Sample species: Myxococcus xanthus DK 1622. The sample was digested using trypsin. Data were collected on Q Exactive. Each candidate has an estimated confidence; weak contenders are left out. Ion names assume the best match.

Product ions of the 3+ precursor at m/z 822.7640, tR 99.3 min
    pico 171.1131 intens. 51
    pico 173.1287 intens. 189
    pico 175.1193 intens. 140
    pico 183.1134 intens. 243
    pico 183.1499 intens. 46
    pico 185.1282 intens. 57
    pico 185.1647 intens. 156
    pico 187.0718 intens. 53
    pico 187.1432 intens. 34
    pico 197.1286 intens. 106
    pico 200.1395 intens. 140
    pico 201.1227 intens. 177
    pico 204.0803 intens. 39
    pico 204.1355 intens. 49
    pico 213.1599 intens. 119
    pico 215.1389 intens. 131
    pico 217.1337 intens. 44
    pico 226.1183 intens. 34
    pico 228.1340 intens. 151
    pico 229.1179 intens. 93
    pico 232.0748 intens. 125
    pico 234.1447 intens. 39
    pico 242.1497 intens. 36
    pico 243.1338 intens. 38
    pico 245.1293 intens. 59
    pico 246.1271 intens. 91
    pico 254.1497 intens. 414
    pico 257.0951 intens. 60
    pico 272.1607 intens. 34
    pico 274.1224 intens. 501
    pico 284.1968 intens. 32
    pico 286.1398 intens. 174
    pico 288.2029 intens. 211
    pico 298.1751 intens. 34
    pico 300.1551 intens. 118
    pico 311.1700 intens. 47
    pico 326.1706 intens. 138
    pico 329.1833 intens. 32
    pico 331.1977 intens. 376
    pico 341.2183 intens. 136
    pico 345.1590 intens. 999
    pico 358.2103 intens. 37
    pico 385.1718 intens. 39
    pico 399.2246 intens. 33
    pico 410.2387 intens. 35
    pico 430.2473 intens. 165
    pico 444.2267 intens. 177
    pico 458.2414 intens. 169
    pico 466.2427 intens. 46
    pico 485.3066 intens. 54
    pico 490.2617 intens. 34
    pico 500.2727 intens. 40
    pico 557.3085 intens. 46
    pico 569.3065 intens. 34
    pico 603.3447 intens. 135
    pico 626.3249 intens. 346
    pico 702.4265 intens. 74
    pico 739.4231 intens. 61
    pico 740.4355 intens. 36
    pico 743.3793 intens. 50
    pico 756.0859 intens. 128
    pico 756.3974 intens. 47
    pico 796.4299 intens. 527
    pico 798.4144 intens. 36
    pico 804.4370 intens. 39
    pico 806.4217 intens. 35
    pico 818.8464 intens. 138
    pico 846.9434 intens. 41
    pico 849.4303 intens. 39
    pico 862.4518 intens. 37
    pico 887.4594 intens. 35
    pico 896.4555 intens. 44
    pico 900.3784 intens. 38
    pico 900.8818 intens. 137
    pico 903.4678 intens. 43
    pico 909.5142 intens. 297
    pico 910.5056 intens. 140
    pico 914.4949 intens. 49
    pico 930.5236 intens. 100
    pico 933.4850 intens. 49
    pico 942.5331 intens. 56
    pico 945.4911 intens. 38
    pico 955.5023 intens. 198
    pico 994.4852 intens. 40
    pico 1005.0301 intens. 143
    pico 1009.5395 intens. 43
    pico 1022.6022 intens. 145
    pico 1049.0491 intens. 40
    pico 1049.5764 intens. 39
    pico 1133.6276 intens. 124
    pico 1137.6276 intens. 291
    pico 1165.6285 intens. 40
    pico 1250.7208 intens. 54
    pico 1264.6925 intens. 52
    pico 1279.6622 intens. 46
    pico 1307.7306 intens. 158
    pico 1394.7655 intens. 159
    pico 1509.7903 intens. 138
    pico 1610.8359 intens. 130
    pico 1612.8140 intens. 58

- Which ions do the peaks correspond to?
  234.14 y2 | 331.20 y3 | 569.31 y5 | 626.32 y6 | 796.43 y8 | 909.51 y9 | 1022.60 y10 | 1137.63 y11 | 1250.72 y12 | 1307.73 y13 | 1394.77 y14 | 1509.79 y15 | 1610.84 y16 | 955.50 y19^2 | 1005.03 y20^2 | 274.12 b2 | 345.16 b3 | 458.24 b4 | 557.31 b5 | 743.38 b7 | 226.12 y4-NH3^2 | 246.13 a2 | 430.25 a4 | 171.11 GI internal | 185.13 AI internal | 185.16 IV-CO internal | 187.07 GE internal | 187.14 LT-CO internal | 197.13 LT-H2O internal | 201.12 ID-CO internal | 204.08 C(+57.02)A-CO internal | 213.16 IV internal | 215.14 LT internal | 228.13 GIG internal | 229.12 ID internal | 232.07 C(+57.02)A internal | 243.13 EL internal | 254.15 IGT-H2O internal | 272.16 IGT internal | 284.20 AIV internal | 286.14 VGE internal | 300.16 GEL internal | 329.18 GIGT internal | 341.22 AIVG internal | 399.22 IVGE internal | 444.23 C(+57.02)AIV internal

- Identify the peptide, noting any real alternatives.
  IC(+57.02)AIVGELTDSGIDIIGIGTHPSK 90%

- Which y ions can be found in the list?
  y2, y3, y5, y6, y8, y9, y10, y11, y12, y13, y14, y15, y16, y19 and y20.

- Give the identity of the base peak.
  The signal at m/z 345.1590 is annotated b3: the first 3 residues (ICA), charge 1+.

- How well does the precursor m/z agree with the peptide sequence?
  The calculated value is m/z 822.7685, and the resulting error is -5.4 ppm.